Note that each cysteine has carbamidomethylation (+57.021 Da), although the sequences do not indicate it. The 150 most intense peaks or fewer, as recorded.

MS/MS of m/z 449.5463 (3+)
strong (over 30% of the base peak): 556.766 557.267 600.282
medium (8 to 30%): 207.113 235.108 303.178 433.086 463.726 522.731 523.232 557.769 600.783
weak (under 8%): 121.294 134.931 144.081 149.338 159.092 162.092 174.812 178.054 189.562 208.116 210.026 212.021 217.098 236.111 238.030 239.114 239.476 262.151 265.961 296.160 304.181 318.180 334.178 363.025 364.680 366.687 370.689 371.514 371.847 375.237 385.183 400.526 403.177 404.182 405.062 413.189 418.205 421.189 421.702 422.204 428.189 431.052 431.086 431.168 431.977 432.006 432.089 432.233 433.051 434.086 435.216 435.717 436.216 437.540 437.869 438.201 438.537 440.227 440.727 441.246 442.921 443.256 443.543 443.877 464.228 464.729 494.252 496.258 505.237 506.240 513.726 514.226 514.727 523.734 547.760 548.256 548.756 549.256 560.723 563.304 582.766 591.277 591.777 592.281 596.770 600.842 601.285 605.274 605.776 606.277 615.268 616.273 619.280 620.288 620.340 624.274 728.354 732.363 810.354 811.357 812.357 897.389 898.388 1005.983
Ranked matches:
1. FSWGHINSDQR	secure, 99%
PTMs: none
Formula: C59H83N19O18
Monoisotopic mass: 1345.6163 Da
Precursor mass error: +0.5 ppm
Explained intensity: 81%
Bonds covered: 9 of 10
Source protein: Putative formate dehydrogenase SAV2309 (SAV2309, Q931G2)
Location: 304-314
Protein's organism: Staphylococcus aureus
Residues the ladder does not order: Q10-R11
Peak annotations: y2 303.178, y3 418.205, y4 505.237, y5 619.280, y6 732.363, y6^2 366.687, y7^2 435.216, y8^2 463.726, y9^2 556.766, y9^3 371.514, y10^2 600.282, y10^3 400.526, b2 235.108, b3 421.189, b5 615.268, b6 728.354, b6^2 364.680, b7^2 421.702, b9^2 522.731, y9-H2O^2 547.760, y9-NH3^2 548.256, y10-H2O^2 591.277, b2-H2O 217.098, b3-H2O 403.177, b7-NH3^2 413.189, b9-H2O^2 513.726, a2 207.113, p-H2O^3 443.543, internal WGHI 494.252, immonium W 159.092, a2+i 208.116, b2+i 236.111, y2+i 304.181, y9^3+i 371.847, b3-H2O+i 404.182, b7^2+i 422.204, y7^2+i 435.717, y7^2+2i 436.216, p-H2O^3+i 443.877, y8^2+i 464.228, y8^2+2i 464.729, y4+i 506.240, b9-H2O^2+i 514.226, b9-H2O^2+2i 514.727, b9^2+i 523.232, b9^2+2i 523.734, y9-NH3^2+i 548.756, y9-NH3^2+2i 549.256, y9^2+i 557.267, y9^2+2i 557.769, y10-H2O^2+i 591.777, y10-H2O^2+2i 592.281, y10^2+i 600.783, y10^2+2i 601.285, b5+i 616.273, y5+i 620.288

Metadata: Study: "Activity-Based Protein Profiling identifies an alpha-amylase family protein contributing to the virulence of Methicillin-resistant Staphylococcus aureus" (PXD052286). The material is from Staphylococcus aureus. Conditions of this sample: strain: USA300 JE2; material: cells; medium: tryptic soy agar with 100 mM MgCl2; time: 24 h growth; extract: streptavidin enrichment of probe-labelled proteins. The peptides result from digestion with trypsin. The instrument in this experiment was LTQ Orbitrap; ions were fragmented by CID.